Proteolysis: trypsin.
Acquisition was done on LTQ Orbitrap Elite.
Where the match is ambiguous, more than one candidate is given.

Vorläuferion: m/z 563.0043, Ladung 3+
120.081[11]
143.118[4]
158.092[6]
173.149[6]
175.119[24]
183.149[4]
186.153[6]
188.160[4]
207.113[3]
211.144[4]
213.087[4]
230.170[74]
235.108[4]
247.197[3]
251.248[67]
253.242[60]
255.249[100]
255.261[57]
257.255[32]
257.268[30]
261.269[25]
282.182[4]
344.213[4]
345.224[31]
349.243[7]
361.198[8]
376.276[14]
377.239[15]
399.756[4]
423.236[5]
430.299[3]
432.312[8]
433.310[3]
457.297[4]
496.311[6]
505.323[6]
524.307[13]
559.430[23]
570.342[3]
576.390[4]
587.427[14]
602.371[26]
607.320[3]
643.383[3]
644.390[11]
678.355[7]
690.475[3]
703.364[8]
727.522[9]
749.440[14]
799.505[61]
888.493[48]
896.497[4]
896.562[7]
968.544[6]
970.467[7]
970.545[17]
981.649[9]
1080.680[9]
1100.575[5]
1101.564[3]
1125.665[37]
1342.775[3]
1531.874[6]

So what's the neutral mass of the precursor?
Evaluating 3 × (m/z − 1.00728) gives 1685.991 Da.

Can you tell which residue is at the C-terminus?
Arginine, written R.

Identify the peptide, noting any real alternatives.
[TMT6plex]-K[TMT6plex]PDPLAFDGIR
Assignment confidence: 0.99

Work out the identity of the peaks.
m/z 120.081: immonium F
m/z 158.092: y1-NH3
m/z 175.119: y1
m/z 230.170: tag ion
m/z 282.182: int. PLA
m/z 345.224: y3
m/z 505.323: b5++
m/z 559.430: a1
m/z 587.427: b1
m/z 607.320: y5
m/z 678.355: y6
m/z 799.505: b3
m/z 888.493: y8
m/z 896.562: b4
m/z 1080.680: b6
m/z 1100.575: y10
m/z 1342.775: b8

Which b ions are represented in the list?
b1, b3, b4, b5, b6 and b8.

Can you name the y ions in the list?
y1, y3, y5, y6, y8 and y10.